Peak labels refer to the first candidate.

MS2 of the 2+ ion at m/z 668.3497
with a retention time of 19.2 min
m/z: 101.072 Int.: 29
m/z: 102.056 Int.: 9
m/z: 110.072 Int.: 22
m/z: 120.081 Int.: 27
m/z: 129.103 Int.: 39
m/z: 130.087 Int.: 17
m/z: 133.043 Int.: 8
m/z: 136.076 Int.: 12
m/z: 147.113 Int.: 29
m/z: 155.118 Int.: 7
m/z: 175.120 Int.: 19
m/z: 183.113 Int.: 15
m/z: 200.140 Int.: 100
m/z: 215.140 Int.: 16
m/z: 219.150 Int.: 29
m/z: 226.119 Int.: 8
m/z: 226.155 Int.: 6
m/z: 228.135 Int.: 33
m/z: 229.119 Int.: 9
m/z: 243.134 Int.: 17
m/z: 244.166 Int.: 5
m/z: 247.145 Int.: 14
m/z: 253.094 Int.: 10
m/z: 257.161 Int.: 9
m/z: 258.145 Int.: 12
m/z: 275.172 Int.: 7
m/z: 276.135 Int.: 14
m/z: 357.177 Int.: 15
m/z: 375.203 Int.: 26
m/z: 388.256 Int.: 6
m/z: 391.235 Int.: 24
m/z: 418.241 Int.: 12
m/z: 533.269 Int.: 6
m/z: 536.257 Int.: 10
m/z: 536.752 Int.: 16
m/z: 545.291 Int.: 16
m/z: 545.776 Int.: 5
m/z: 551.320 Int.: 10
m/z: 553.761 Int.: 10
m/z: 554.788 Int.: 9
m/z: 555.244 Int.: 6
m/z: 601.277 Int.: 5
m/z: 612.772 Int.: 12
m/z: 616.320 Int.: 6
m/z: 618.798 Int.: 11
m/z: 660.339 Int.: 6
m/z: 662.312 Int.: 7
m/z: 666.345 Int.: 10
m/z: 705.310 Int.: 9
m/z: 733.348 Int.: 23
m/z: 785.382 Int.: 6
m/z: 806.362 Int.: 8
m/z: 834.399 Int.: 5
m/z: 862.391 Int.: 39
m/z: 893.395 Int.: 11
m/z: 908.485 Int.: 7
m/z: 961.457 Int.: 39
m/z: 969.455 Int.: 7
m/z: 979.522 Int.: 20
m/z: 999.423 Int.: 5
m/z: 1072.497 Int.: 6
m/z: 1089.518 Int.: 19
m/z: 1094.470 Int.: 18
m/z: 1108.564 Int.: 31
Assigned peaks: 200.14 -> a2, 129.10 -> y1-H2O, 228.14 -> b2, 1108.56 -> y9, 101.07 -> imm(Q), 147.11 -> y1, 979.52 -> y8, 130.09 -> y1-NH3, 357.18 -> b3, 258.15 -> y2-NH3, 136.08 -> imm(Y), 551.32 -> y4, 666.35 -> y5, 102.06 -> imm(E), 257.16 -> y2-H2O, 554.79 -> y9^2, 275.17 -> y2, 908.49 -> y7, 388.26 -> y3, 785.38 -> b7, 545.78 -> y9-H2O^2
Candidate: NIEANKDYLQK (firm, 99%)
Modified residues: none | Formula: C58H94N16O20 | Share of listed intensity explained: 41% | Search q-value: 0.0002 | Protein match: Prefoldin subunit 1-like (LOC116288564, A0A6P8H4F3) | Measured neutral mass: 1334.685 Da | Order not fixed by the main ion series: N1-I2, N5-K6

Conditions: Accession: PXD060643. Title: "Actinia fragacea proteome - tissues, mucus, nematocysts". The specimen is from Actinia fragacea. Sample details: extract: SDT buffer protein extract, trypsin digest. Proteins were cut into peptides with trypsin. MS2 spectra: HCD, acquired on Q Exactive HF.